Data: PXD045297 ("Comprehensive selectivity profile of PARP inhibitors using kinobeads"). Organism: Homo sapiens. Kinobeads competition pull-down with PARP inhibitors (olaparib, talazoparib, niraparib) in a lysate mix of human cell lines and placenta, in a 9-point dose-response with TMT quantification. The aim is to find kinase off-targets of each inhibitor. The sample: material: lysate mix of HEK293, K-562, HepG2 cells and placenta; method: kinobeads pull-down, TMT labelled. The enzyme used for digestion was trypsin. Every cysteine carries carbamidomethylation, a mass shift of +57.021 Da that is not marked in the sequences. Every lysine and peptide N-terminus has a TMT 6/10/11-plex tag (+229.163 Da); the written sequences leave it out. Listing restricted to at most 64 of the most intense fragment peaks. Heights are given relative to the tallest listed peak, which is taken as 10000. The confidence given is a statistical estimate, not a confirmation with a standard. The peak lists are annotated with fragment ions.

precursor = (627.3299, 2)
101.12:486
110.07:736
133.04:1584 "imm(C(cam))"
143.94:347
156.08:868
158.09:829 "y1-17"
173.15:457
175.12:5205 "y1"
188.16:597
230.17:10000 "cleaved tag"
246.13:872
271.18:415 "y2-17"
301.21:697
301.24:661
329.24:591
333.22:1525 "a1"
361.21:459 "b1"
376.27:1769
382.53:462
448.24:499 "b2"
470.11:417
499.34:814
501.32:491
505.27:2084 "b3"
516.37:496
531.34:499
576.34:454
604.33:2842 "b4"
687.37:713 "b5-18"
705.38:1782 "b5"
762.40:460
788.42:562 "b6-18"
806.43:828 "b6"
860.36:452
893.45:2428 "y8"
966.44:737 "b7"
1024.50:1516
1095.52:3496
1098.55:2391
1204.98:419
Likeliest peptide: MSGVTTCLR - 0.99
Chemical formula: C48[13C]4H93N14[15N]O16S2 | Explained intensity: 61% | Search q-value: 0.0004 | Measured neutral mass: 1252.645 Da | Termini: one end was not made by the enzyme